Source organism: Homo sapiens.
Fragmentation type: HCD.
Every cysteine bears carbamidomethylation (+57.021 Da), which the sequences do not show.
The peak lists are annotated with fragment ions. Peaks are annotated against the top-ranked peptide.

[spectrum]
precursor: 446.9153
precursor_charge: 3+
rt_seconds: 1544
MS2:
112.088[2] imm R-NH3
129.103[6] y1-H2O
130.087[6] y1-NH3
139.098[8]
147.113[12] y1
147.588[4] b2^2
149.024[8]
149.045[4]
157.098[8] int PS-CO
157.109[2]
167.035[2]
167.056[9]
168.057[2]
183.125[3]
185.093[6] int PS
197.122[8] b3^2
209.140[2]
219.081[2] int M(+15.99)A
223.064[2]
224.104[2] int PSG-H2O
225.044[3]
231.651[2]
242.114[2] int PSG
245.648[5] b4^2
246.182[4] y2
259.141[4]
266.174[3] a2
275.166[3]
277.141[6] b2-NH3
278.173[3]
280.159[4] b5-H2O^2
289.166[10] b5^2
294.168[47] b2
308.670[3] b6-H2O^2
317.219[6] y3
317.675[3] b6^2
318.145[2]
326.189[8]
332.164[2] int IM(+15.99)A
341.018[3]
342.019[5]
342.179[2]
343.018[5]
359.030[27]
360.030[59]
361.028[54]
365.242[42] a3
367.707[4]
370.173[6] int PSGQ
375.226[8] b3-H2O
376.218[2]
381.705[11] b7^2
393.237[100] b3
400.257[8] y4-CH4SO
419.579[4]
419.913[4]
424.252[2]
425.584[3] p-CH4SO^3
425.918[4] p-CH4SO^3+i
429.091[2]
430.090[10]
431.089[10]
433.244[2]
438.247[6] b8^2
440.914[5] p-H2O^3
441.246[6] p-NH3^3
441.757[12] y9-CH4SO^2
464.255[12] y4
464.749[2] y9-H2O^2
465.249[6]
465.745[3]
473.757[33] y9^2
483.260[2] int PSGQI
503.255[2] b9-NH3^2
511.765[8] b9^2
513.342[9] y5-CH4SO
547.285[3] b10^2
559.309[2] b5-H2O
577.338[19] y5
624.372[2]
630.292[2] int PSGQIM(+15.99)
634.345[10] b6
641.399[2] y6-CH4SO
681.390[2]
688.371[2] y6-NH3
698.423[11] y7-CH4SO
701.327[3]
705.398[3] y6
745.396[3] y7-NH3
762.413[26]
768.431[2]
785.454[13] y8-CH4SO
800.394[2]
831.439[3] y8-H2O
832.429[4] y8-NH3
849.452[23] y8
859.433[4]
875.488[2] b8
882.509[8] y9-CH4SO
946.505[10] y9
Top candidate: RHVPSGQIM(+15.99)AVK - near certain
Mods: oxidation on M9; Formula: C57H99N19O16S; Calculated mass: 1337.7238 Da; Intensity explained: 64%; Organism: Homo sapiens; Measured neutral mass: 1337.724 Da